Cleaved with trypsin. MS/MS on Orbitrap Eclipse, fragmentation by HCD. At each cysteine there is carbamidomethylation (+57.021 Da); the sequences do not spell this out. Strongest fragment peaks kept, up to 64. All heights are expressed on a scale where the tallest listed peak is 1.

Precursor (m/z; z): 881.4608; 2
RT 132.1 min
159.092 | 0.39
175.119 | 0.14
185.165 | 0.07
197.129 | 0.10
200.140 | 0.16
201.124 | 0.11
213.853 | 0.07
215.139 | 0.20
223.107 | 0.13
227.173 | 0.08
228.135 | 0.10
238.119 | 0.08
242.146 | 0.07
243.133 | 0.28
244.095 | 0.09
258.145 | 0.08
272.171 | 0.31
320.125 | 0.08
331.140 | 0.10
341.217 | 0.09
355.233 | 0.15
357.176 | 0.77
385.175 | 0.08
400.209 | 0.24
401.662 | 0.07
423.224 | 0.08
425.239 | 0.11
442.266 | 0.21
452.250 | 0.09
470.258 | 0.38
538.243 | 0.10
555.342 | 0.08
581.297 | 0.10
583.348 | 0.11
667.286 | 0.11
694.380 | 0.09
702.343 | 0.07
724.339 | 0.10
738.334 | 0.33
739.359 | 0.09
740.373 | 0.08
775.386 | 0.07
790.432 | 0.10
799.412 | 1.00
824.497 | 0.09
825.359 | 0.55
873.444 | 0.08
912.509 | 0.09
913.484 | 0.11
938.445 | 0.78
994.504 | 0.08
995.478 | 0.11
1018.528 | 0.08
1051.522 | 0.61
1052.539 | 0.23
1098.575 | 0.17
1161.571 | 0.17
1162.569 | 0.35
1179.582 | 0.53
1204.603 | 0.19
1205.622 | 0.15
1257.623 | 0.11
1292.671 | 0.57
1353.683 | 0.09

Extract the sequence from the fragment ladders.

With m/z 881.4608 and charge 2+, the precursor has a neutral mass of 1760.907 Da.

Beginning at water plus a proton (19.018), read the y ions from the C-terminus:
y? 423.224: +404.206 = an unresolved gap
y? 538.243: +115.019 = D
y? 667.286: +129.043 = E
y? 738.334: +71.048 = A
y? 825.359: +87.025 = S
y? 938.445: +113.086 = L/I
y? 1051.522: +113.077 = L/I
y? 1179.582: +128.060 = Q
y? 1292.671: +113.089 = L/I
End of the y ladder to MH+: 469.24 = an unresolved gap

b series, N-terminal residue first, counted from a proton (1.007):
b2 243.133: +242.126 = a mass that would fit E + L/I, or K + N
b3 357.176: +114.043 = N
b4 470.258: +113.082 = L/I
b5 583.348: +113.090 = L/I
b7 824.497: +241.149 = a mass that would fit L/I + Q

So far the sequence reads [242.126]NLLQLLSAED[404.206], with masses in place of the unread parts. L = Leu or Ile.

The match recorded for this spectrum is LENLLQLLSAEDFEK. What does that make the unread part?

242.126: LE, 242.127 by calculation
404.206: FEK, 404.206 by calculation
The whole peptide comes to 1760.920 Da, against 1760.907 measured.

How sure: firm
Explained peaks: 423.224 is y3; 538.243 is y4; 667.286 is y5; 738.334 is y6; 825.359 is y7; 938.445 is y8; 1051.522 is y9; 1179.582 is y10; 1292.671 is y11; 243.133 is b2; 357.176 is b3; 470.258 is b4; 583.348 is b5; 824.497 is b7; 258.145 is y2-H2O; 1161.571 is y10-H2O; 1162.569 is y10-NH3; 581.297 is y10-H2O++; 452.250 is b4-H2O; 694.380 is b6-NH3; 215.139 is a2; 442.266 is a4; 200.140 is internal NL-CO; 201.124 is internal LS; 227.173 is internal LL; 228.135 is internal NL; 341.217 is internal NLL; 355.233 is internal LLQ